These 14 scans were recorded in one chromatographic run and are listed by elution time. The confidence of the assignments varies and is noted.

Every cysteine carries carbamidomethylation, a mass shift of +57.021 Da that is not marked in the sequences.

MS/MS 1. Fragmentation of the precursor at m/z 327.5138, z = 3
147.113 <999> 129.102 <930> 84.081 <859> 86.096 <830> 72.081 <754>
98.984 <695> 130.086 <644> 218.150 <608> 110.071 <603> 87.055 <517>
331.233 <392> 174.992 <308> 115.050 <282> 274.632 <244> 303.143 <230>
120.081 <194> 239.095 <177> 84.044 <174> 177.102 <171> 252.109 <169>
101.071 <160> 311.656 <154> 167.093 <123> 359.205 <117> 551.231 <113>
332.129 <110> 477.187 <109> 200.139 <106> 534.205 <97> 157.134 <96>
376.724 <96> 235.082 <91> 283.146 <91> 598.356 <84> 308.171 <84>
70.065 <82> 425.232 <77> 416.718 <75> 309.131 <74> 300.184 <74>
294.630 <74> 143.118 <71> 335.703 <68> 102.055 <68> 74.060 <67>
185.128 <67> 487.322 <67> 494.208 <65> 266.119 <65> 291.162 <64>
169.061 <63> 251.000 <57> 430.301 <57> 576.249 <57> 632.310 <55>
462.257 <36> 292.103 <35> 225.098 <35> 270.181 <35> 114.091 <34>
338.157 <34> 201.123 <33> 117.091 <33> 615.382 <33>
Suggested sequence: GGNHQGVLAK 0.99
Mods: none | Elemental formula: C41H69N15O13 | Mass error: -0.4 ppm | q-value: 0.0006
Annotated peaks: 147.113 is y1+, 74.060 is y1++, 218.150 is y2+, 331.233 is y3+, 430.301 is y4+, 487.322 is y5+, 615.382 is y6+, 376.724 is y7++, 462.257 is y9++, 115.050 is b2+, 494.208 is b5+, 551.231 is b6+, 129.102 is y1-H2O+, 130.086 is y1-NH3+, 200.139 is y2-H2O+, 201.123 is y2-NH3+, 598.356 is y6-NH3+, 425.232 is y8-NH3++, 477.187 is b5-NH3+, 239.095 is b5-NH3++, 534.205 is b6-NH3+, 87.055 is a2+, 157.134 is int LA-CO, 185.128 is int LA, 252.109 is int NH, 270.181 is int GVL, 309.131 is int GNH, 72.081 is imm. V, 84.044 is imm. Q-NH3, 84.081 is imm. K-NH3, 86.096 is imm. L/I, 101.071 is imm. Q, 110.071 is imm. H

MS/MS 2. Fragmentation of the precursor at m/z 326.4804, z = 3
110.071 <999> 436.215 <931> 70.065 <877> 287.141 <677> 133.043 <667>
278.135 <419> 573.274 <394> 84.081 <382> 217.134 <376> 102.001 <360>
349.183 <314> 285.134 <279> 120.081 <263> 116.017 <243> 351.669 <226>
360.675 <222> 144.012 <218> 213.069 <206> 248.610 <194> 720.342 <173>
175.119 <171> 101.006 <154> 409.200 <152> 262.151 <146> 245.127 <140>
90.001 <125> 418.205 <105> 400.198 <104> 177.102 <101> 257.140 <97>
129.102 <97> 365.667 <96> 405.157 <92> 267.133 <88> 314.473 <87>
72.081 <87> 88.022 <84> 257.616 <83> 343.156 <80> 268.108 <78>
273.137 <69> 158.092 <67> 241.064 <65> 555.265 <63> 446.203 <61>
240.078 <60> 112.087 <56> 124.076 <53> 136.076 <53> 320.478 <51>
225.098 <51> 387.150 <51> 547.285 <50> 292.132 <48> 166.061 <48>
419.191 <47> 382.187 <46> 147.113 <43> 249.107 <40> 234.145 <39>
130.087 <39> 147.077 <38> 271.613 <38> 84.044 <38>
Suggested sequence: CPFHSSSR 0.99
Mods: only the fixed ones | Elemental formula: C40H60N14O13S | Mass error: +0.9 ppm | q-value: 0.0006 | Protein match: Catalase (katA, P77872) | Taxon: Helicobacter pylori
Annotated peaks: 175.119 is y1+, 262.151 is y2+, 349.183 is y3+, 436.215 is y4+, 573.274 is y5+, 287.141 is y5++, 720.342 is y6+, 360.675 is y6++, 409.200 is y7++, 273.137 is y7+++, 405.157 is b3+, 271.613 is b4++, 158.092 is y1-NH3+, 245.127 is y2-NH3+, 418.205 is y4-H2O+, 419.191 is y4-NH3+, 555.265 is y5-H2O+, 278.135 is y5-H2O++, 351.669 is y6-H2O++, 400.198 is y7-H2O++, 240.078 is b2-H2O+, 387.150 is b3-H2O+, 133.043 is a1+, 320.478 is parent-H2O+++, 225.098 is int HS, 257.140 is int FH-CO, 285.134 is int FH, 382.187 is int PFH, 70.065 is imm. P, 110.071 is imm. H, 112.087 is imm. R-NH3, 120.081 is imm. F

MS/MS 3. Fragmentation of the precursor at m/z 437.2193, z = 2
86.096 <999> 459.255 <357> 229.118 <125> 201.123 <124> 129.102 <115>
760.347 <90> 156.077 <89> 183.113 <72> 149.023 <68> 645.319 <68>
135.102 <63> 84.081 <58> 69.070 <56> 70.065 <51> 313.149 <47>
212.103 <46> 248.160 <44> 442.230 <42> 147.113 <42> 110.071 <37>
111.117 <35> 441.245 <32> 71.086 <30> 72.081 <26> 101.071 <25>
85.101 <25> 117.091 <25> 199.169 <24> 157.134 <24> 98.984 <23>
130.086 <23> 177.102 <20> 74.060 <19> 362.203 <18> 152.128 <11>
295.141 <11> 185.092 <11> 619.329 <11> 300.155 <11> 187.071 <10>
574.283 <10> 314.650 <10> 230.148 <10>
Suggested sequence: IDADPNTK 0.99
Mods: none | Elemental formula: C36H60N10O15 | Mass error: +0.1 ppm | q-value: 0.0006
Annotated peaks: 147.113 is y1+, 248.160 is y2+, 362.203 is y3+, 459.255 is y4+, 574.283 is y5+, 645.319 is y6+, 760.347 is y7+, 229.118 is b2+, 300.155 is b3+, 129.102 is y1-H2O+, 130.086 is y1-NH3+, 230.148 is y2-H2O+, 441.245 is y4-H2O+, 442.230 is y4-NH3+, 314.650 is y6-NH3++, 201.123 is a2+, 187.071 is int DA, 212.103 is int PN, 295.141 is int PNT-H2O, 313.149 is int PNT, 70.065 is imm. P, 74.060 is imm. T, 84.081 is imm. K-NH3, 86.096 is imm. L/I

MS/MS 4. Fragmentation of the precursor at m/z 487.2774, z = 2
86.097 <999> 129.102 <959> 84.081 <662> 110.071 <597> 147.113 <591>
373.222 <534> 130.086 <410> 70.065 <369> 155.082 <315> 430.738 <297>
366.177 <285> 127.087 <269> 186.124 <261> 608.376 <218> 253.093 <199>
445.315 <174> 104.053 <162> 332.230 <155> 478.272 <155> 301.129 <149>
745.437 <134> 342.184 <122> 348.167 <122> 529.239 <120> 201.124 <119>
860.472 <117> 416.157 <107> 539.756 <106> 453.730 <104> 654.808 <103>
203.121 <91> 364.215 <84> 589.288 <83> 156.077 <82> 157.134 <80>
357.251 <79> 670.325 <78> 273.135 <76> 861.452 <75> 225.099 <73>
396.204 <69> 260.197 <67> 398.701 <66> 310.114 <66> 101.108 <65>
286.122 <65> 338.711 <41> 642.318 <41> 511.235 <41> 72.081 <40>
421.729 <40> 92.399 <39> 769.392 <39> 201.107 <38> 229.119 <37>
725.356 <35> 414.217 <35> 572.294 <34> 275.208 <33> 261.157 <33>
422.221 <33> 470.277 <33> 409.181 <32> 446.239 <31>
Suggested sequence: IDHYLGKK 0.99
Mods: none | Elemental formula: C45H72N12O12 | Mass error: +1.0 ppm | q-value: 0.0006 | Protein match: Glucose-6-phosphate 1-dehydrogenase (zwf, P56110) | Taxon: Helicobacter pylori
Annotated peaks: 147.113 is y1+, 275.208 is y2+, 332.230 is y3+, 445.315 is y4+, 608.376 is y5+, 745.437 is y6+, 373.222 is y6++, 860.472 is y7+, 430.738 is y7++, 229.119 is b2+, 366.177 is b3+, 529.239 is b4+, 642.318 is b5+, 129.102 is y1-H2O+, 130.086 is y1-NH3+, 421.729 is y7-H2O++, 422.221 is y7-NH3++, 348.167 is b3-H2O+, 511.235 is b4-H2O+, 201.124 is a2+, 478.272 is parent-H2O++, 186.124 is int GK, 225.099 is int DH-CO, 253.093 is int DH, 273.135 is int HY-CO, 301.129 is int HY, 414.217 is int HYL, 416.157 is int DHY, 84.081 is imm. K-NH3, 86.097 is imm. L/I, 101.108 is imm. K, 110.071 is imm. H

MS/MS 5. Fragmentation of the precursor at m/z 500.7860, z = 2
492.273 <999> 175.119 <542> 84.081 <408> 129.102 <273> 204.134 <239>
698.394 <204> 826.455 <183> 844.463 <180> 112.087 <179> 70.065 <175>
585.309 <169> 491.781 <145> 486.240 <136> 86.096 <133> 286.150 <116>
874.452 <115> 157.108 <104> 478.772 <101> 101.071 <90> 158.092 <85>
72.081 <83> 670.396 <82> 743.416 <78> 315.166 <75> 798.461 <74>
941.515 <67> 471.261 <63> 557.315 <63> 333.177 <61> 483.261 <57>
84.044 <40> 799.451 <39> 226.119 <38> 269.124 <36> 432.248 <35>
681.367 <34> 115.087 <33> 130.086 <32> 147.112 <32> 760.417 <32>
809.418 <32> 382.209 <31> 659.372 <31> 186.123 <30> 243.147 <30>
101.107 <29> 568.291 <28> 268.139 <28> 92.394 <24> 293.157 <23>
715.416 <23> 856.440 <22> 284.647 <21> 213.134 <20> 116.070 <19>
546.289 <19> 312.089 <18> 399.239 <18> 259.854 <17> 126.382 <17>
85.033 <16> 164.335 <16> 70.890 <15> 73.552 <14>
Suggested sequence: RTNNVLQR 0.99
Mods: none | Elemental formula: C40H73N17O13 | Mass error: +0.1 ppm | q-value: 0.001
Annotated peaks: 175.119 is y1+, 743.416 is y6+, 844.463 is y7+, 486.240 is b4+, 585.309 is b5+, 293.157 is b5++, 698.394 is b6+, 826.455 is b7+, 157.108 is y1-H2O+, 158.092 is y1-NH3+, 286.150 is y2-NH3+, 399.239 is y3-NH3+, 284.647 is b5-NH3++, 681.367 is b6-NH3+, 809.418 is b7-NH3+, 557.315 is a5+, 670.396 is a6+, 798.461 is a7+, 491.781 is parent-H2O++, 492.273 is parent-NH3++, 72.081 is imm. V, 84.044 is imm. Q-NH3, 86.096 is imm. L/I, 101.071 is imm. Q, 112.087 is imm. R-NH3
Further peaks fit a co-eluting peptide: KNTLNVEGK, charge 2, m/z 501.78; its peaks: 147.112 is y1+, 204.134 is y2+, 243.147 is b2+, 333.177 is y3+, 432.248 is y4+, 546.289 is y5+, 659.372 is y6+, 760.417 is y7+

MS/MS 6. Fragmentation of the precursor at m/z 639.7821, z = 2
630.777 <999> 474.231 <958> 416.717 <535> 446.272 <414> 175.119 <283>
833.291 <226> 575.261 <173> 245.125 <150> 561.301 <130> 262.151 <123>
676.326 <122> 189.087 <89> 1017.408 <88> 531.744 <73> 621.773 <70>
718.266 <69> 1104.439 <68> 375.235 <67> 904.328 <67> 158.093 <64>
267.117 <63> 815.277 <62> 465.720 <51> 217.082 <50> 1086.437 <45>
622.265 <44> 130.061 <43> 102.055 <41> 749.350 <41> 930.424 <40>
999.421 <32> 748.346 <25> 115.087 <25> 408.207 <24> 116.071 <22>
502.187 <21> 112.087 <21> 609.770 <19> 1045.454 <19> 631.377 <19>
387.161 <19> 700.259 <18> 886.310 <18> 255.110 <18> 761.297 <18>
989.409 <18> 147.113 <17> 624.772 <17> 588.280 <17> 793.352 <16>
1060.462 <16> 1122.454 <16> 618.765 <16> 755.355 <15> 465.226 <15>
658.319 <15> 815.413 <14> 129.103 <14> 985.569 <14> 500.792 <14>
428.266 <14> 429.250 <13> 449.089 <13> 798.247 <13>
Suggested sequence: ESDDRDDAISR 0.99
Mods: none | Elemental formula: C48H79N17O24 | Mass error: +1.0 ppm | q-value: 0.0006 | Protein match: ATP synthase epsilon chain (atpC, P56084) | Taxon: Helicobacter pylori
Annotated peaks: 175.119 is y1+, 262.151 is y2+, 375.235 is y3+, 446.272 is y4+, 561.301 is y5+, 676.326 is y6+, 416.717 is y7++, 474.231 is y8++, 531.744 is y9++, 575.261 is y10++, 217.082 is b2+, 718.266 is b6+, 833.291 is b7+, 904.328 is b8+, 1017.408 is b9+, 1104.439 is b10+, 158.093 is y1-NH3+, 245.125 is y2-NH3+, 428.266 is y4-H2O+, 429.250 is y4-NH3+, 658.319 is y6-H2O+, 408.207 is y7-NH3++, 930.424 is y8-NH3+, 465.226 is y8-H2O++, 465.720 is y8-NH3++, 1045.454 is y9-NH3+, 700.259 is b6-H2O+, 815.277 is b7-H2O+, 886.310 is b8-H2O+, 1086.437 is b10-H2O+, 102.055 is a1+, 189.087 is a2+, 630.777 is parent-H2O++, 387.161 is int DDR, 502.187 is int DDRD, 112.087 is imm. R-NH3

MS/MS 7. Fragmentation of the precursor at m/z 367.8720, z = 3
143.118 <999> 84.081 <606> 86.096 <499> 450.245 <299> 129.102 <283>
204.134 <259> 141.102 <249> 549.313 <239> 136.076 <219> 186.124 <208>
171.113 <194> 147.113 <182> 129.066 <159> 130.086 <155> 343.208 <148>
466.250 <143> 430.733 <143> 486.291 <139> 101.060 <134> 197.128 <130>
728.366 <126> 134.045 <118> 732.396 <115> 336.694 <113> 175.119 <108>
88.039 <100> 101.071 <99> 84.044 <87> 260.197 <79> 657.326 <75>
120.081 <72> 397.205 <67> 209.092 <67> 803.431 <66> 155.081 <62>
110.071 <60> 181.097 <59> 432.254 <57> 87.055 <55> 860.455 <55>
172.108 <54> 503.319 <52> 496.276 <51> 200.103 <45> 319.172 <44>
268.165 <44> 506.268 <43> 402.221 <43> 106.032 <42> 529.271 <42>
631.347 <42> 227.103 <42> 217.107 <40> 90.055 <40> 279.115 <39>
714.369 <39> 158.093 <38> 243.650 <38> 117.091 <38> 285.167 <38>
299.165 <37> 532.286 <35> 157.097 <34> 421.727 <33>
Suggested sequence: GIAGATVRGDGK 0.99
Mods: none | Elemental formula: C45H80N16O16 | Mass error: +0.3 ppm | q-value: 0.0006 | Protein match: Sensor histidine kinase CheAY (cheAY, O25153) | Taxon: Helicobacter pylori
Annotated peaks: 147.113 is y1+, 204.134 is y2+, 532.286 is y5+, 631.347 is y6+, 732.396 is y7+, 803.431 is y8+, 402.221 is y8++, 860.455 is y9+, 430.733 is y9++, 466.250 is y10++, 171.113 is b2+, 299.165 is b4+, 129.102 is y1-H2O+, 130.086 is y1-NH3+, 186.124 is y2-H2O+, 421.727 is y9-H2O++, 143.118 is a2+, 200.103 is int AGA, 84.081 is imm. K-NH3, 86.096 is imm. L/I, 88.039 is imm. D

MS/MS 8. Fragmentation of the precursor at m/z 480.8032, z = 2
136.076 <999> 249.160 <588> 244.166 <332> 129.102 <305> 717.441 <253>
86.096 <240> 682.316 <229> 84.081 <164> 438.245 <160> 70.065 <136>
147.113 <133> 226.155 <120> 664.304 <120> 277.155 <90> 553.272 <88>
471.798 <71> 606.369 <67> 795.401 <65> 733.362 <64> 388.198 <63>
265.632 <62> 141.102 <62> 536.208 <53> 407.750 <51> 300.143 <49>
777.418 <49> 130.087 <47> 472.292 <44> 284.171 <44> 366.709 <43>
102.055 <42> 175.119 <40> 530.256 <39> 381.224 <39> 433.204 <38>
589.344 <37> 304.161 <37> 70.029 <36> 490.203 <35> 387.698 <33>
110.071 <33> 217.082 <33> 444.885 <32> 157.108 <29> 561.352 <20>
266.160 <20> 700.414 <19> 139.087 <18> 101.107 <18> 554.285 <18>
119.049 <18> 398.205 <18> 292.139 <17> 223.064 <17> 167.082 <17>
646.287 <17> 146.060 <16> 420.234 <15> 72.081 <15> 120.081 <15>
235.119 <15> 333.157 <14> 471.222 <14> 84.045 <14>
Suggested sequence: RFATLKPK 0.80; or none of these 0.20
Annotated peaks: 147.113 is y1+, 244.166 is y2+, 589.344 is b5+, 717.441 is b6+, 407.750 is b7++, 129.102 is y1-H2O+, 130.087 is y1-NH3+, 226.155 is y2-H2O+, 700.414 is b6-NH3+, 561.352 is a5+, 471.798 is parent-H2O++, 472.292 is parent-NH3++, 70.065 is imm. P, 84.081 is imm. K-NH3, 86.096 is imm. L/I, 101.107 is imm. K, 120.081 is imm. F

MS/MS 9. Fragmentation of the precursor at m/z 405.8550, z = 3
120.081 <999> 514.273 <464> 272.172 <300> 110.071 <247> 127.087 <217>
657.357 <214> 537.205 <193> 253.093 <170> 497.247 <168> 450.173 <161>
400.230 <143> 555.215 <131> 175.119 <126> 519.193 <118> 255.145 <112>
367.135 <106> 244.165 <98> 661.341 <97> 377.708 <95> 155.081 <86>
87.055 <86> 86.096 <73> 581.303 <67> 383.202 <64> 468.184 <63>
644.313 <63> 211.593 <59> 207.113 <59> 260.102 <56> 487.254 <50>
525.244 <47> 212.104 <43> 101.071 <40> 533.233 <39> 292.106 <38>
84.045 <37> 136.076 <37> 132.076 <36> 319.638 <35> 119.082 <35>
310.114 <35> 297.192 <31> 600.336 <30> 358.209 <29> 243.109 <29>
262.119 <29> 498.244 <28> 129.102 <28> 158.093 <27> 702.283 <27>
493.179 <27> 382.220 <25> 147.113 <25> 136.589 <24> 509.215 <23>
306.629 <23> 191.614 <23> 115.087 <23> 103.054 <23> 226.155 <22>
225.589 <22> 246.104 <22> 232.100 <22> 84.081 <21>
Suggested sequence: HDGGTSFNQPR 0.99
Mods: none | Elemental formula: C50H74N18O18 | Mass error: +0.3 ppm | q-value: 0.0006
Annotated peaks: 175.119 is y1+, 272.172 is y2+, 136.589 is y2++, 400.230 is y3+, 514.273 is y4+, 661.341 is y5+, 253.093 is b2+, 310.114 is b3+, 367.135 is b4+, 468.184 is b5+, 555.215 is b6+, 702.283 is b7+, 158.093 is y1-NH3+, 255.145 is y2-NH3+, 382.220 is y3-H2O+, 383.202 is y3-NH3+, 497.247 is y4-NH3+, 644.313 is y5-NH3+, 292.106 is b3-H2O+, 450.173 is b5-H2O+, 225.589 is b5-H2O++, 537.205 is b6-H2O+, 243.109 is int NQ, 262.119 is int FN, 84.045 is imm. Q-NH3, 87.055 is imm. N, 101.071 is imm. Q, 110.071 is imm. H, 120.081 is imm. F

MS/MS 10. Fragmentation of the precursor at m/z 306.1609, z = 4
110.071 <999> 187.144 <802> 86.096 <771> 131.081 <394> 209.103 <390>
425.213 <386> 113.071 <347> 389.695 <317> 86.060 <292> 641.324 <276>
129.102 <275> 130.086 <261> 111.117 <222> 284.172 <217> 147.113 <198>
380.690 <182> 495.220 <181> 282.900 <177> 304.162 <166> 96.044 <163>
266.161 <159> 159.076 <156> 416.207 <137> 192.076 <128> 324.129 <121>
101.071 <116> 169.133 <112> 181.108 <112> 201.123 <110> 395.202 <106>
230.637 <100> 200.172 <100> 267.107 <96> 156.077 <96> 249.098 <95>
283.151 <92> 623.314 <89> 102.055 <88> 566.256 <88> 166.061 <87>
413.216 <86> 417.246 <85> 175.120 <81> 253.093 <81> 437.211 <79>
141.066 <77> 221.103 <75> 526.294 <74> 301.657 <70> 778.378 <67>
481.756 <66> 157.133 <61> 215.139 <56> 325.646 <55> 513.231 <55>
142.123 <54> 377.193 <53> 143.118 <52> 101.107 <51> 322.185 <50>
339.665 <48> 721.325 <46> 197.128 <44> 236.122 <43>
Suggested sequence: GTTIAHDIEHK 0.99
Mods: none | Elemental formula: C52H84N16O18 | Mass error: -0.4 ppm | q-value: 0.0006 | Protein match: Small ribosomal subunit protein uS5 (rpsE, P66572) | Taxon: Helicobacter pylori
Annotated peaks: 147.113 is y1+, 284.172 is y2+, 413.216 is y3+, 526.294 is y4+, 641.324 is y5+, 778.378 is y6+, 389.695 is y6++, 425.213 is y7++, 481.756 is y8++, 159.076 is b2+, 129.102 is y1-H2O+, 130.086 is y1-NH3+, 266.161 is y2-H2O+, 395.202 is y3-H2O+, 623.314 is y5-H2O+, 380.690 is y6-H2O++, 416.207 is y7-H2O++, 141.066 is b2-H2O+, 339.665 is b7-H2O++, 131.081 is a2+, 301.657 is parent-H2O++++, 181.108 is int AH-CO, 187.144 is int TI-CO, 197.128 is int TI-H2O, 209.103 is int AH, 215.139 is int TI, 249.098 is int EH-H2O, 253.093 is int HD, 267.107 is int EH, 322.185 is int IAH, 324.129 is int AHD, 437.211 is int IAHD, 495.220 is int HDIE, 86.096 is imm. L/I, 101.107 is imm. K, 102.055 is imm. E, 110.071 is imm. H

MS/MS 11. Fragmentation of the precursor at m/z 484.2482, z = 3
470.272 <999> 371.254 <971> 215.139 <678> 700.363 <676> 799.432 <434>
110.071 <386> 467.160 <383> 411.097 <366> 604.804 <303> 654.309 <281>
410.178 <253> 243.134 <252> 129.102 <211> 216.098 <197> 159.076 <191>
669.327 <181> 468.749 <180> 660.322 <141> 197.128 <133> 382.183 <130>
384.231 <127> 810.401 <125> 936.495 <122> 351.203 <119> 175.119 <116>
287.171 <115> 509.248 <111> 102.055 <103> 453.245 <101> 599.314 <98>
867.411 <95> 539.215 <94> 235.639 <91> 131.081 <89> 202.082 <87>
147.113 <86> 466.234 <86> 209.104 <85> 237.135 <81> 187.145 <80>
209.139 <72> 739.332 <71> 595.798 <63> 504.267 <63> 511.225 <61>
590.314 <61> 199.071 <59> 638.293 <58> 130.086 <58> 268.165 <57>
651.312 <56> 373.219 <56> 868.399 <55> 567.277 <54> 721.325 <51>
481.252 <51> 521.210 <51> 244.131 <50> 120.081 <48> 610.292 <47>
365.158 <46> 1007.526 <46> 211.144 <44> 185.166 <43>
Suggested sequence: LESNAHVTEPPTR 0.99
Mods: none | Elemental formula: C61H99N19O22 | Mass error: +1.1 ppm | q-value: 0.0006 | Protein match: DNA topoisomerase 1 (topA, A0AB36S1Q9) | Taxon: Helicobacter pylori
Annotated peaks: 175.119 is y1+, 373.219 is y3+, 470.272 is y4+, 235.639 is y4++, 599.314 is y5+, 700.363 is y6+, 799.432 is y7+, 936.495 is y8+, 468.749 is y8++, 1007.526 is y9+, 504.267 is y9++, 604.804 is y11++, 669.327 is y12++, 243.134 is b2+, 453.245 is y4-NH3+, 595.798 is y11-H2O++, 660.322 is y12-H2O++, 215.139 is a2+, 202.082 is int SN, 209.104 is int AH, 209.139 is int HV-CO, 237.135 is int HV, 410.178 is int SNAH, 102.055 is imm. E, 110.071 is imm. H

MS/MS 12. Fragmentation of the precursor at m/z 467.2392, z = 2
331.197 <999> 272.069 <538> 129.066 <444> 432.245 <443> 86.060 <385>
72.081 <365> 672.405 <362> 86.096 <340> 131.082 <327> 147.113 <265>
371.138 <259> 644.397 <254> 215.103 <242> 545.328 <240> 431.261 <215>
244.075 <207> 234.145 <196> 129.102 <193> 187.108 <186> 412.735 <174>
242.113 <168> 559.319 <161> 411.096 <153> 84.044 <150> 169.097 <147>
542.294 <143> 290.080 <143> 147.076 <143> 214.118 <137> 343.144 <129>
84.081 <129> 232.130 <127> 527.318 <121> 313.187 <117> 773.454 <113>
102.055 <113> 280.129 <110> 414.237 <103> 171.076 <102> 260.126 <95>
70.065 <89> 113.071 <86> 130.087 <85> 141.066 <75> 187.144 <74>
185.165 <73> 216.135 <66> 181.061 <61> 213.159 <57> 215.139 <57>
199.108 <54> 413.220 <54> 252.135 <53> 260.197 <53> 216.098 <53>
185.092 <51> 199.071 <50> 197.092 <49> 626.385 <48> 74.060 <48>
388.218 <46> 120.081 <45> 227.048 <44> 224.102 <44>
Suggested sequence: ECVLTPSK 0.99
Mods: only the fixed ones | Elemental formula: C39H68N10O14S | Mass error: +0.1 ppm | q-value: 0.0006 | Protein match: tRNA uridine 5-carboxymethylaminomethyl modification enzyme MnmG (mnmG, Q9ZML9) | Taxon: Helicobacter pylori
Annotated peaks: 147.113 is y1+, 234.145 is y2+, 331.197 is y3+, 432.245 is y4+, 545.328 is y5+, 644.397 is y6+, 290.080 is b2+, 129.102 is y1-H2O+, 130.087 is y1-NH3+, 216.135 is y2-H2O+, 313.187 is y3-H2O+, 414.237 is y4-H2O+, 527.318 is y5-H2O+, 626.385 is y6-H2O+, 272.069 is b2-H2O+, 371.138 is b3-H2O+, 102.055 is a1+, 185.092 is int PS, 185.165 is int VL-CO, 187.144 is int LT-CO, 199.108 is int TP, 213.159 is int VL, 215.139 is int LT, 70.065 is imm. P, 72.081 is imm. V, 74.060 is imm. T, 84.044 is imm. E-H2O, 84.081 is imm. K-NH3, 86.096 is imm. L/I

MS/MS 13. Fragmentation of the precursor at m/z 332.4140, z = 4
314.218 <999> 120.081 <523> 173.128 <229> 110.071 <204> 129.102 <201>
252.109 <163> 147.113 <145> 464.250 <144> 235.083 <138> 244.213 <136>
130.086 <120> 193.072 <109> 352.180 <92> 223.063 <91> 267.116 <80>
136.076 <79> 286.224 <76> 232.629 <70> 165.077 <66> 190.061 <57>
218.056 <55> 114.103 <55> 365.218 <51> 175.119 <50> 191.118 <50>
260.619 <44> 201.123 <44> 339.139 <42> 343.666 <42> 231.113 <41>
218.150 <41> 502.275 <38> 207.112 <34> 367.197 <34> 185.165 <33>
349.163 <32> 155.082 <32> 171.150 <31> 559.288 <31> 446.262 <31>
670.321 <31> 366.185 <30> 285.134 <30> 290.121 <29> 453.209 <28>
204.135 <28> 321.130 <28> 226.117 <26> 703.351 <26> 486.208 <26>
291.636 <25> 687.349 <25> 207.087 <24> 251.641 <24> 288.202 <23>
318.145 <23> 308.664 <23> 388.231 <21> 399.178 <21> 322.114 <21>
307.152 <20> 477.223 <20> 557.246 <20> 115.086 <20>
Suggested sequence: NHPQFSNHFAK 0.99
Mods: none | Elemental formula: C60H83N19O16 | Mass error: +0.3 ppm | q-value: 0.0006 | Protein match: Carbonic anhydrase (cynT, O24855) | Taxon: Helicobacter pylori
Annotated peaks: 147.113 is y1+, 218.150 is y2+, 365.218 is y3+, 502.275 is y4+, 251.641 is y4++, 308.664 is y5++, 703.351 is y6+, 352.180 is y6++, 252.109 is b2+, 349.163 is b3+, 477.223 is b4+, 129.102 is y1-H2O+, 130.086 is y1-NH3+, 201.123 is y2-NH3+, 343.666 is y6-NH3++, 235.083 is b2-NH3+, 321.130 is int SNH-H2O, 339.139 is int SNH, 399.178 is int NHF, 486.208 is int FSNH, 110.071 is imm. H, 120.081 is imm. F

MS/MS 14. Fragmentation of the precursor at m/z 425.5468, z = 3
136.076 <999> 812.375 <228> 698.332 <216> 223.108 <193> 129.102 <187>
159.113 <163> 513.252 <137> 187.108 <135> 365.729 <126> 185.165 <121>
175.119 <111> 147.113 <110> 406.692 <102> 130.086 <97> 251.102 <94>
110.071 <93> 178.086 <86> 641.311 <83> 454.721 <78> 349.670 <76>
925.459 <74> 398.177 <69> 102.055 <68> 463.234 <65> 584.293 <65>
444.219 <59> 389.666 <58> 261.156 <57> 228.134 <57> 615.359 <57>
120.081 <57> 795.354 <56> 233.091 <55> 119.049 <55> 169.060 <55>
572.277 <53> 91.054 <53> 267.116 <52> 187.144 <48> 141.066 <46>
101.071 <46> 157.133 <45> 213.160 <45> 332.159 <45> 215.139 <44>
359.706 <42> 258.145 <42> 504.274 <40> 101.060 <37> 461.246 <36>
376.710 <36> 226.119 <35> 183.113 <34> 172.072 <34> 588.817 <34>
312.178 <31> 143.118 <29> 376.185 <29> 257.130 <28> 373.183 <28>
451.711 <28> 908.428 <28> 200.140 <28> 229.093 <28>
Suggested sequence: YSVLNGGASNHR 0.99
Mods: none | Elemental formula: C53H83N19O18 | Mass error: +1.7 ppm | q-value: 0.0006 | Protein match: Probable nicotinate-nucleotide pyrophosphorylase [carboxylating] (nadC, O25909) | Taxon: Helicobacter pylori
Annotated peaks: 175.119 is y1+, 312.178 is y2+, 513.252 is y4+, 257.130 is y4++, 584.293 is y5+, 641.311 is y6+, 698.332 is y7+, 349.670 is y7++, 812.375 is y8+, 406.692 is y8++, 925.459 is y9+, 463.234 is y9++, 251.102 is b2+, 795.354 is y8-NH3+, 398.177 is y8-NH3++, 908.428 is y9-NH3+, 454.721 is y9-NH3++, 233.091 is b2-H2O+, 332.159 is b3-H2O+, 223.108 is a2+, 159.113 is int SV-CO, 172.072 is int NG, 185.165 is int VL-CO, 187.108 is int SV, 200.140 is int LN-CO, 213.160 is int VL, 228.134 is int LN, 229.093 is int NGG, 110.071 is imm. H, 136.076 is imm. Y

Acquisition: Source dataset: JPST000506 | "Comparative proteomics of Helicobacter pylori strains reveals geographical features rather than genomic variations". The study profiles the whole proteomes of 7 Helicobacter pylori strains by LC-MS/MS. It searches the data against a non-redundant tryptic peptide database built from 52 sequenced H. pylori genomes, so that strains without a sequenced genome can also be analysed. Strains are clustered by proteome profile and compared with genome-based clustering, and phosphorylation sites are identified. The protein sample was treated with trypsin for digestion.